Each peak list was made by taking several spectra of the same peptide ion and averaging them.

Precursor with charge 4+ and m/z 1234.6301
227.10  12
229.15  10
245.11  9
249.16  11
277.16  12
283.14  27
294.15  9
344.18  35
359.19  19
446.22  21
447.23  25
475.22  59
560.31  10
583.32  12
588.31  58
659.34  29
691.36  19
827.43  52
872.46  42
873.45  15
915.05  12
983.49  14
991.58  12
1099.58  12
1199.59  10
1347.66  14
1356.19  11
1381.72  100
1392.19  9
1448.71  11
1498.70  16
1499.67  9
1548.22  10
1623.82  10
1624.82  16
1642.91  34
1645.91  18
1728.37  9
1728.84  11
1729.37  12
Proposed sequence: Q(pyro)TVYIASPESQQIHVWNLNHEGALTLTQVVDVPGQVQPMVVSPDK (about even, 60%)
Fragment ions:
1381.72: y13
475.22: b4
588.31: b5
872.46: y8
659.34: b6
283.14: internal-PGQ
447.23: a4
446.22: y4
359.19: y3
691.36: y13^2
873.45: y8+i
983.49: y9-NH3
227.10: internal-PE
1729.37: b31^2+2i
1099.58: y10
277.16: internal-YI
1728.84: b31^2+i
249.16: internal-YI-CO
1448.71: b26-NH3^2
560.31: a5
1728.37: b31^2
1392.19: b25-NH3^2
245.11: y2-NH3
294.15: b3-H2O

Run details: Origin (species): Escherichia coli. Method used for fragmentation: HCD.